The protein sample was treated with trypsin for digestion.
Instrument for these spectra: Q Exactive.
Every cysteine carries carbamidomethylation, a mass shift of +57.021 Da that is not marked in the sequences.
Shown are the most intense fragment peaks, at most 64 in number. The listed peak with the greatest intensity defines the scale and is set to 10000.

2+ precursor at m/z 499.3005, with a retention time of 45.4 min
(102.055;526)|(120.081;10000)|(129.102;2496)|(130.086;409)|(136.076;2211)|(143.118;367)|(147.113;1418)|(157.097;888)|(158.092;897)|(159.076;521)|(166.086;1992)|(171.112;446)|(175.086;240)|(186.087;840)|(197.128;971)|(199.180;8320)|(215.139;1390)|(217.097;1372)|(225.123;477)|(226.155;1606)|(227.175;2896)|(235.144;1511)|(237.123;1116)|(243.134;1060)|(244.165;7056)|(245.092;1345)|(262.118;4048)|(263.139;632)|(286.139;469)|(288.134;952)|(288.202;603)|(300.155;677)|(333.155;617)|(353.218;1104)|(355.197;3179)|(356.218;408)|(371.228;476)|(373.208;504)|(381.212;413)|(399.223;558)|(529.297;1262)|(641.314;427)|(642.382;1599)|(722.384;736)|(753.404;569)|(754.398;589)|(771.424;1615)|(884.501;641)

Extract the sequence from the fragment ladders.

The precursor sits at m/z 499.3005 with charge 2+, so the neutral mass is 996.586 Da.

y ions, from the C-terminus, starting at water plus a proton (19.018):
y1 147.113: +128.095 = K
y2 244.165: +97.052 = P
y3 373.208: +129.043 = E
y? 529.297: +156.089 = a gap, perhaps R, or G + V
y? 642.382: +113.085 = L/I
y? 771.424: +129.042 = E
y? 884.501: +113.077 = L/I
Going from the last y ion to the whole peptide (MH+): 113.09 = L/I

Reading from the N-terminal end, the b series starts at a proton (1.007):
b2 227.175: +226.168 = a gap consistent with L/I + L/I
b3 356.218: +129.043 = E

Partial sequence: LLEL<gap 156.089>EPK. I and L are not distinguished.

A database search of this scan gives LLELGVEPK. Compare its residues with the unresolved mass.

156.089 = GV (calculated 156.090)
Calculated mass 996.586 Da; observed 996.586 Da.

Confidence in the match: almost certain
Peaks accounted for: 199.180 a2; 244.165 y2; 355.197 y3-H2O; 227.175 b2; 129.102 y1-H2O; 771.424 y7; 226.155 y2-H2O; 642.382 y6; 147.113 y1; 215.139 int LE-CO; 529.297 y5; 243.134 int LE; 157.097 int GV; 300.155 int ELG; 884.501 y8; 754.398 y7-NH3; 399.223 int ELGV; 102.055 imm. E; 373.208 y3; 225.123 int LE-H2O; 286.139 int GVE; 171.112 int LG; 130.086 y1-NH3; 356.218 b3; 143.118 int LG-CO